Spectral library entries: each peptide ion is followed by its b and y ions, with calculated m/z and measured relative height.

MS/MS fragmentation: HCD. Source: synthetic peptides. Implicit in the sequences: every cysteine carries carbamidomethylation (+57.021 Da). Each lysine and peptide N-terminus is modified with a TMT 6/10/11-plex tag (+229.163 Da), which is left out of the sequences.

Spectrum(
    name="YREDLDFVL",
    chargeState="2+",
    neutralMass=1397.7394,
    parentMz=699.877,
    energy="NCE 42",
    mz_array=[132.102, 231.170, 397.206, 453.748, 511.261, 584.795, 678.377, 793.404, 906.488, 1021.515, 1168.584],
    intensity_array=[3, 3, 39, 6, 100, 5, 2, 12, 3, 28, 3],
    assignment=["y1", "y2", "b4^2", "b5^2", "b6^2", "b7^2", "b3", "b4", "b5", "b6", "b7"]
)

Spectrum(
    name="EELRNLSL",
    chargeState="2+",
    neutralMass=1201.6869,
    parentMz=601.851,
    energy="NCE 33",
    mz_array=[132.102, 219.134, 359.213, 379.224, 436.245, 488.255, 492.787, 536.303, 715.446, 844.489],
    intensity_array=[19, 55, 34, 48, 50, 100, 27, 78, 73, 30],
    assignment=["y1", "y2", "b1", "b4^2", "b5^2", "b2", "b6^2", "b7^2", "y6", "y7"]
)

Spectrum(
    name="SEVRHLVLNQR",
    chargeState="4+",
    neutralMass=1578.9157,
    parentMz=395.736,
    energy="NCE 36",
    mz_array=[175.119, 280.163, 303.178, 317.202, 351.211, 417.220, 419.740, 446.245, 476.282, 525.817, 530.305, 545.313, 629.373, 701.414, 838.473],
    intensity_array=[45, 9, 15, 5, 61, 51, 100, 24, 58, 17, 61, 12, 7, 24, 3],
    assignment=["y1", "b5^3", "y2", "b1", "b4^2", "y3", "b5^2", "b2", "b6^2", "b7^2", "y4", "b3", "y5", "b4", "b5"]
)

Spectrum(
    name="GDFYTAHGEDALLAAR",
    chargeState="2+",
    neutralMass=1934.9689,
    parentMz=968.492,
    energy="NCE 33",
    mz_array=[175.119, 317.193, 402.219, 549.287, 604.283, 614.398, 661.796, 697.315, 712.350, 753.857, 810.399, 813.398, 884.435, 915.489, 1021.494, 1052.548, 1123.585, 1224.633, 1322.585, 1387.696, 1534.765],
    intensity_array=[44, 11, 71, 14, 11, 100, 37, 73, 31, 31, 15, 19, 31, 34, 17, 23, 21, 13, 25, 26, 24],
    assignment=["y1", "y3", "b2", "b3", "b9^2", "y6", "b10^2", "b11^2", "b4", "b12^2", "b13^2", "b5", "b6", "y9", "b7", "y10", "y11", "y12", "b10", "y13", "y14"]
)

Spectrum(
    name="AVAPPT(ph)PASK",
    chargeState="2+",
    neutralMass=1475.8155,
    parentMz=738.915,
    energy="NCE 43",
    mz_array=[301.207, 376.276, 400.276, 463.308, 471.313, 534.345, 568.366, 631.398],
    intensity_array=[98, 34, 100, 29, 88, 13, 6, 81],
    assignment=["b1", "y1", "b2", "y2", "b3", "y3", "b4", "y4"]
)

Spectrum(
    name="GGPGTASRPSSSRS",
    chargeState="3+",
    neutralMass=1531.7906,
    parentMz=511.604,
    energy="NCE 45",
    mz_array=[106.050, 262.151, 287.192, 310.654, 344.213, 349.183, 436.215, 441.266, 457.256, 467.739, 498.287, 523.247, 546.773, 549.299, 592.815, 595.300, 599.335, 620.300, 623.810, 636.331, 670.372, 757.404],
    intensity_array=[7, 6, 16, 5, 69, 7, 19, 3, 16, 4, 49, 25, 3, 5, 6, 6, 53, 100, 9, 20, 21, 10],
    assignment=["y1", "y2", "b1", "y6^2", "b2", "y3", "y4", "b3", "b8^2", "y9^2", "b4", "y5", "y11^2", "b10^2", "b11^2", "y12^2", "b5", "y6", "y13^2", "b12^2", "b6", "b7"]
)

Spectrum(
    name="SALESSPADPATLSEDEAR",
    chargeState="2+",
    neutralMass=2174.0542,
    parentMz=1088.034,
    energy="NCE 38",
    mz_array=[175.119, 246.156, 317.202, 375.199, 388.239, 490.226, 501.323, 619.268, 630.366, 706.300, 717.398, 804.430, 819.384, 920.432, 972.520, 1087.547, 1088.522, 1203.549, 1371.639, 1458.671, 1545.703],
    intensity_array=[12, 16, 16, 21, 25, 6, 18, 1, 26, 4, 17, 13, 2, 4, 3, 29, 100, 2, 5, 1, 2],
    assignment=["y1", "y2", "b1", "y3", "b2", "y4", "b3", "y5", "b4", "y6", "b5", "b6", "y7", "y8", "b8", "b9", "y10", "y11", "y13", "y14", "y15"]
)

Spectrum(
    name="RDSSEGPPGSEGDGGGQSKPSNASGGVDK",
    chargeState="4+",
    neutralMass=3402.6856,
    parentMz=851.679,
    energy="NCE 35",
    mz_array=[193.639, 251.153, 294.669, 338.185, 376.276, 386.271, 402.706, 431.217, 479.743, 491.303, 501.298, 528.270, 556.780, 580.809, 590.371, 600.296, 647.393, 664.818, 693.328, 704.414, 748.701, 750.842, 759.438, 779.353, 791.446, 802.954, 804.405, 807.863, 816.079, 848.429, 861.426, 871.756, 895.494, 900.403, 924.005, 939.461, 952.516, 958.479, 976.526, 1038.540, 1063.558, 1103.061, 1112.553, 1122.548, 1146.577, 1160.611, 1175.088, 1214.591, 1223.614, 1300.651, 1328.628, 1500.676],
    intensity_array=[3, 20, 6, 9, 91, 9, 34, 43, 100, 40, 14, 23, 23, 11, 9, 23, 17, 34, 11, 37, 26, 69, 11, 11, 37, 17, 31, 9, 3, 40, 49, 6, 11, 9, 14, 6, 63, 3, 14, 23, 9, 11, 9, 9, 9, 71, 17, 6, 26, 11, 9, 11],
    assignment=["b1^2", "b2^2", "b3^2", "b4^2", "y1", "b1", "b5^2", "b6^2", "b7^2", "y2", "b2", "b8^2", "b9^2", "y10^2", "y3", "b10^2", "y4", "b11^2", "b12^2", "y5", "b19^3", "b13^2", "y11^2", "b14^2", "y6", "y12^2", "b5", "b15^2", "y22^3", "y23^3", "b6", "b23^3", "y14^2", "b17^2", "y15^2", "y26^3", "y16^2", "b7", "y8", "y18^2", "y9", "y19^2", "b9", "b19^2", "y20^2", "y10", "y21^2", "b21^2", "y22^2", "y24^2", "b11", "b13"]
)